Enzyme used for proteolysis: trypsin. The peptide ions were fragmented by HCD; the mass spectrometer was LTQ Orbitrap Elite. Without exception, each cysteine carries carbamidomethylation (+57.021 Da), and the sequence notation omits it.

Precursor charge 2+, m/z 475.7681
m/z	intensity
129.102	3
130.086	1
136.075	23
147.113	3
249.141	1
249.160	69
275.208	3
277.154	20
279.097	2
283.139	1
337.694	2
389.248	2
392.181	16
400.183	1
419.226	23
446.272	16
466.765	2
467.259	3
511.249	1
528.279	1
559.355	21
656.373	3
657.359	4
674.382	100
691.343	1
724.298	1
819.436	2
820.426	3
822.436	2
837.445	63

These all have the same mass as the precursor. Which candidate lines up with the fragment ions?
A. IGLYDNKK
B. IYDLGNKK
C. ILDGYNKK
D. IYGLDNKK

It's B: IYDLGNKK.

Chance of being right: 0.99
Interpreted peaks:
| m/z | ion |
|---|---|
| 129.102 | y1-H2O |
| 130.086 | y1-NH3 |
| 136.075 | Y immonium |
| 147.113 | y1 |
| 249.160 | a2 |
| 275.208 | y2 |
| 277.154 | b2 |
| 279.097 | YD internal |
| 337.694 | y6^2+ |
| 389.248 | y3 |
| 392.181 | b3 |
| 400.183 | DLGN internal |
| 419.226 | y7^2+ |
| 446.272 | y4 |
| 466.765 | precursor-H2O^2+ |
| 467.259 | precursor-NH3^2+ |
| 559.355 | y5 |
| 656.373 | y6-H2O |
| 657.359 | y6-NH3 |
| 674.382 | y6 |
| 819.436 | y7-H2O |
| 820.426 | y7-NH3 |
| 837.445 | y7 |